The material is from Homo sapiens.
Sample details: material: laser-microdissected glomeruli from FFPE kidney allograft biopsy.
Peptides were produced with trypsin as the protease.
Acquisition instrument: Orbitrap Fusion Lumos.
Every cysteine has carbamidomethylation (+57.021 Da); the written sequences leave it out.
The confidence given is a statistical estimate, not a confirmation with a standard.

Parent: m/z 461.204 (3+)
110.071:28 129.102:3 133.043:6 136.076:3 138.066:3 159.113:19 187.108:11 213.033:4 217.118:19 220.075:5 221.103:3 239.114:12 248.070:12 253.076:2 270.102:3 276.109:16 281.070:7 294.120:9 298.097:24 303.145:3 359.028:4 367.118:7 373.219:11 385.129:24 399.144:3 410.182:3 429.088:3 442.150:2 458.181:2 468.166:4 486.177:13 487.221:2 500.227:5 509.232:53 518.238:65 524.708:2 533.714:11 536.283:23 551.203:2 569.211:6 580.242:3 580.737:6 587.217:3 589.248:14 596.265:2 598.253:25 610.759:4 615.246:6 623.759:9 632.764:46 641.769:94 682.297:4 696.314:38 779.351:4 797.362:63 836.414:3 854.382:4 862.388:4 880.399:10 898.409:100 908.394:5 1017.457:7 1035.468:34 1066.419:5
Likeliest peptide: VSCHTTCYRPT
Probability correct: 0.99
Mods: only the fixed ones; Chemical formula: C56H88N18O19S2; Calculated monoisotopic mass: 1380.5915 Da; Bond coverage: 9 of 10; Precursor neutral mass: 1380.590 Da; Termini: one end was not made by the enzyme
Peak identities:
- imm(H), 110.071
- imm(C(cam)), 133.043
- imm(Y), 136.076
- a2, 159.113
- b2, 187.108
- y2, 217.118
- internal SC-CO, 220.075
- internal HT-H2O, 221.103
- internal HT, 239.114
- internal SC, 248.070
- internal CH-CO, 270.102
- internal CH, 298.097
- internal SCH-H2O, 367.118
- y3, 373.219
- internal SCH, 385.129
- internal CHT, 399.144
- internal SCHT, 486.177
- y8-H2O++, 509.232
- y8++, 518.238
- y4, 536.283
- y9-H2O++, 589.248
- y9++, 598.253
- y10-H2O++, 632.764
- y10++, 641.769
- y5, 696.314
- y6-H2O, 779.351
- y6, 797.362
- y7-H2O, 880.399
- y7, 898.409
- y8-H2O, 1017.457
- y8, 1035.468